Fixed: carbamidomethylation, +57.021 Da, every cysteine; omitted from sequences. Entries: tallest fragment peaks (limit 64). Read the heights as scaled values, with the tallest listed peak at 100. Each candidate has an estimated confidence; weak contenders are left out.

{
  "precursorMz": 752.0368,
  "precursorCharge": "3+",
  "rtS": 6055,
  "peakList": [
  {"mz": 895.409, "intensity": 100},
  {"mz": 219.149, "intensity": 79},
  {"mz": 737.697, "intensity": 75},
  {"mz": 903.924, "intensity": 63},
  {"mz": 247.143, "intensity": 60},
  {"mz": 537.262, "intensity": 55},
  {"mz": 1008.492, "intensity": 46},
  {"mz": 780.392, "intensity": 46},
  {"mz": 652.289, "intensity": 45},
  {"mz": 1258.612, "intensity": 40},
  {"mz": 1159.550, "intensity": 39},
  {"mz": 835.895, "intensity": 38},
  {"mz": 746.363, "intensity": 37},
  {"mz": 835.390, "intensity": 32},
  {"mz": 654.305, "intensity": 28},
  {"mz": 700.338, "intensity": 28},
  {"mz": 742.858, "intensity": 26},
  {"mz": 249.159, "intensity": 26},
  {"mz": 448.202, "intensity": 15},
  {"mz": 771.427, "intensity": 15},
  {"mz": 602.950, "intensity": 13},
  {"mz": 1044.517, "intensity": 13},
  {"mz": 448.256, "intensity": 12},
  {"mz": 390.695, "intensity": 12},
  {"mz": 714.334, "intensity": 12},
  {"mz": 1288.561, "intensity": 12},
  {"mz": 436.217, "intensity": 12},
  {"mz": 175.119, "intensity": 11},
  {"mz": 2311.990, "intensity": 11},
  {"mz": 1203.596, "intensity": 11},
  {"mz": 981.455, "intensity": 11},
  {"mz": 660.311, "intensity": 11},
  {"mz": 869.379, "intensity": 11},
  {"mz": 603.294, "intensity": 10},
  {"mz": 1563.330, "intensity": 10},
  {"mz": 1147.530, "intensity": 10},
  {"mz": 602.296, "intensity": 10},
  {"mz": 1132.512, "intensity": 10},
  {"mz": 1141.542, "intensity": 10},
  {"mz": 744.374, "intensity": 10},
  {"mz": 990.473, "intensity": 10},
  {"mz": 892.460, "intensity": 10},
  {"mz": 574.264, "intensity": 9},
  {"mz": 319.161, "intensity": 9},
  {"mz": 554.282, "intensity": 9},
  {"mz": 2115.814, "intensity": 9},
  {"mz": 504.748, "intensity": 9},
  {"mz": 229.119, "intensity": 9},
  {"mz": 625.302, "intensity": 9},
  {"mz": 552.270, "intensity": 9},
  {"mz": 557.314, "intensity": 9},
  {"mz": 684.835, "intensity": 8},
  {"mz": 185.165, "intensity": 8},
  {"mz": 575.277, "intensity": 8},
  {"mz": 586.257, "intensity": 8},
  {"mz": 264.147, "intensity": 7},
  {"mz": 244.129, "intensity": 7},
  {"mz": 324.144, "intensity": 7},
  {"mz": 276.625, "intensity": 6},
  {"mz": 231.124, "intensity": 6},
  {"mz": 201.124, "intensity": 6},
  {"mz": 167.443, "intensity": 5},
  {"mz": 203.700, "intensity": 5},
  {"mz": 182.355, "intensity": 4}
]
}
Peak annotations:
175.119 y1
201.124 ID-CO internal
229.119 ID internal
244.129 DK internal
324.144 HW internal
390.695 y7²⁺
436.217 y4
448.202 y8²⁺
448.256 b3
504.748 y9²⁺
537.262 y5
554.282 y10²⁺
574.264 b8²⁺
602.296 y11-H2O²⁺
602.950 y15³⁺
652.289 y6
684.835 y12²⁺
746.363 precursor-NH3³⁺
780.392 y7
835.390 y14²⁺
835.895 y14²⁺ iso1
869.379 b6-NH3
895.409 y8
903.924 y15²⁺
990.473 y9-H2O
1008.492 y9
1147.530 b8
1203.596 y11-H2O
Top candidate: [+43.0058]-IYKHWDFNVIDKDTSSSR
Match confidence: 0.98
Modified residues: carbamylation on the N-terminus
Taxon: Homo sapiens

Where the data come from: The specimen is from Homo sapiens. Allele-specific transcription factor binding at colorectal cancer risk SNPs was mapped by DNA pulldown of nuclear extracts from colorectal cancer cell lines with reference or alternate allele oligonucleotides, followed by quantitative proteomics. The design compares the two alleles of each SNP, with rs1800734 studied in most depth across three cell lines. Conditions of this sample: strain: LoVo. The enzyme used for digestion was trypsin. Method used for fragmentation: HCD.